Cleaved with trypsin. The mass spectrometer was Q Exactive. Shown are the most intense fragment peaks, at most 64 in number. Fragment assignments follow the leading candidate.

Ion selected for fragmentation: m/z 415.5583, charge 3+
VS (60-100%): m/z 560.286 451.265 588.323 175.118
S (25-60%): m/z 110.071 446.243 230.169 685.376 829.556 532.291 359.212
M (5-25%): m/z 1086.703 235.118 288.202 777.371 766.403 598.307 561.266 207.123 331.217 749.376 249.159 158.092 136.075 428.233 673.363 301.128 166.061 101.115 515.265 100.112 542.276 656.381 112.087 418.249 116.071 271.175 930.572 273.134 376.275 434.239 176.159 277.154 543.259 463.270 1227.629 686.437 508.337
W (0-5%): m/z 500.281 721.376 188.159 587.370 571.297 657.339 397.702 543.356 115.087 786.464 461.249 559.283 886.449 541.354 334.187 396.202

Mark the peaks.
110.07: imm(H)
112.09: imm(R-17)
136.08: imm(Y)
158.09: y(1)-17
175.12: y(1)
207.12: int PH-28
230.17: cleaved tag
235.12: int PH
249.16: int YL-28
271.18: y(2)-17
273.13: int HY-28
277.15: int YL
288.20: y(2)
301.13: int HY
331.22: a(1)
359.21: b(1)
397.70: b(5)^2
418.25: a(2)
428.23: b(2)-18
434.24: y(3)-17
446.24: b(2)
451.27: y(3)
532.29: a(3)
542.28: b(3)-18
543.26: b(3)-17
560.29: b(3)
571.30: y(4)-17
588.32: y(4)
657.34: b(4)
685.38: y(5)
777.37: b(5)-17
886.45: y(7)

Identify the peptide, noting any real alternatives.
[TMT6plex]-ESNPHYLR 99%

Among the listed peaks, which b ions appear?
b1, b2, b3, b4 and b5.

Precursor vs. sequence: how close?
Expected m/z 415.5577; deviation +1.5 ppm.

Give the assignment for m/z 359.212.
m/z: 359.212 | Ion: b(1) | Description: the first residue (E), charge 1+